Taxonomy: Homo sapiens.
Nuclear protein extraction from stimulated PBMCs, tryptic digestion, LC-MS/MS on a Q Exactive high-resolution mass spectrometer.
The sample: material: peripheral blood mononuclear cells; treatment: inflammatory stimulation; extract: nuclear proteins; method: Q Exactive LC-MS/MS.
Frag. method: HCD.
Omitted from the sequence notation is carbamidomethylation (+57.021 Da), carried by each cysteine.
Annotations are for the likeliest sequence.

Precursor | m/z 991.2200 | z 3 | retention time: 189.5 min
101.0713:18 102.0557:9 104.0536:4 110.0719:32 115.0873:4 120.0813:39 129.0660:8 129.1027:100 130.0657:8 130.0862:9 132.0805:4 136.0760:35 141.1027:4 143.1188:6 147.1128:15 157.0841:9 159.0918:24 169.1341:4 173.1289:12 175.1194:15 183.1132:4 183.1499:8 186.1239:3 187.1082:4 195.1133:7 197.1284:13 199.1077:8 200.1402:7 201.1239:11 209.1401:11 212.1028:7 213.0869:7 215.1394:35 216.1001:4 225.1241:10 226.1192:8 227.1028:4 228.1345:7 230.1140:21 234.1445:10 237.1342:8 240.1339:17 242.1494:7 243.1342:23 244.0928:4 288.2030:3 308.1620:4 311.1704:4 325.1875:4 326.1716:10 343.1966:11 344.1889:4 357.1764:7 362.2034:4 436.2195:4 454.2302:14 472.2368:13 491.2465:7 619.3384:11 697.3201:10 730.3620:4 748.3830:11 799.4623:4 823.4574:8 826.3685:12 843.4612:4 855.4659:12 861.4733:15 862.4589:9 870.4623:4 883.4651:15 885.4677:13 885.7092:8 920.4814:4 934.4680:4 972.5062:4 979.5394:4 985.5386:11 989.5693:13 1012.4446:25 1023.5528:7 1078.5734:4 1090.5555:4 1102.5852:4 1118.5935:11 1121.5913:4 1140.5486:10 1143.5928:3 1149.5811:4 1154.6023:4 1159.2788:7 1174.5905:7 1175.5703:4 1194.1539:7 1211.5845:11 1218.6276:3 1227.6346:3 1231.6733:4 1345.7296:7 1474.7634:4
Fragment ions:
y1 +K: 147.11
y2 +S: 234.14
y3 +Q: 362.20
y4 +E: 491.25
y5 +K: 619.34
y6 +E: 748.38
y7 +I: 861.47
y8 +K: 989.57
y9 +E: 1118.59
y10 +L: 1231.67
y11 +N: 1345.73
y12 +E: 1474.76
b2 +EL: 243.13
b4 +TQ: 472.24
y1-18: 129.10
y1-17: 130.09
y3-18: 344.19
y6-18: 730.36
y7-18: 843.46
b2-18: 225.12
b3-18: 326.17
b4-18: 454.23
b7-18: 823.46
a1: 102.06
a2: 215.14
int(LTQ-18): 325.19
int(LTQ): 343.20
int(LEN): 357.18
immonium Q: 101.07
Hits:
1) ELTQIKQKVDSLLENLEKIEKEQSK with an M+1 precursor (good)
Modifications: none; Formula: C129H224N34O45; Monoisotopic mass: 2969.6285 Da; Matched intensity: 39%; Observed mass: 2970.638 Da (M+1 peak); Order not shown by the fragments: E1-L2, T3-Q4, I5-L13